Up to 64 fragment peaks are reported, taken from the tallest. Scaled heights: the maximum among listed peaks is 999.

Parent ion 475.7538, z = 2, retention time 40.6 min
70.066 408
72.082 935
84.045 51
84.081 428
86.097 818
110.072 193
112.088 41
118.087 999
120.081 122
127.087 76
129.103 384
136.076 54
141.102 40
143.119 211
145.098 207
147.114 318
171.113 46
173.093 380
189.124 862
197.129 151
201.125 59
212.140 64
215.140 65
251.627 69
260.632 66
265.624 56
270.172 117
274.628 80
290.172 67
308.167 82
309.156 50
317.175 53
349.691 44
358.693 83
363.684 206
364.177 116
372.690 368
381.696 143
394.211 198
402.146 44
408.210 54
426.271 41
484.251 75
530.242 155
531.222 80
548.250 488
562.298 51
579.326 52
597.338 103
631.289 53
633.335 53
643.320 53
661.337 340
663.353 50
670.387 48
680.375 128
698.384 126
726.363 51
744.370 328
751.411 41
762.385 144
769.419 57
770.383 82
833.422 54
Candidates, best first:
1. KM(+15.99)NGTLTAV [99%]
Modified residues: oxidation on M2
Chemical formula: C39H71N11O14S
Theoretical neutral mass: 949.4903 Da
Explained intensity: 67%
From protein: Saccharopine dehydrogenase-like oxidoreductase (SCCPDH, Q8NBX0)
Protein positions: 169-177
Measured neutral mass: 949.493 Da
Stretches of unproven order: K1-T5
Peaks accounted for: 72.082 V immonium, 84.081 K-NH3 immonium, 86.097 L/I immonium, 118.087 y(1)+, 145.098 int TA-CO, 171.113 y(2)-H2O+, 173.093 int TA, 189.124 y(2)+, 197.129 int TL-H2O, 212.140 b(2)-CH4SO+, 215.140 int TL, 265.624 b(5)-H2O++, 274.628 b(5)++, 290.172 y(3)+, 372.690 b(7)-H2O++, 381.696 b(7)++, 408.210 b(8)-H2O++, 484.251 b(5)-CH4SO+, 530.242 b(5)-H2O+, 531.222 b(5)-NH3+, 548.250 b(5)+, 597.338 b(6)-CH4SO+, 643.320 b(6)-H2O+, 661.337 b(6)+, 698.384 b(7)-CH4SO+, 744.370 b(7)-H2O+, 762.385 b(7)+, 769.419 b(8)-CH4SO+, 833.422 b(8)+

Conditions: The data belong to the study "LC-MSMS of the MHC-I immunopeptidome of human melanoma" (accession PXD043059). Origin (species): Homo sapiens. The experiment did not involve protease digestion of the sample. These spectra were measured on orbitrap.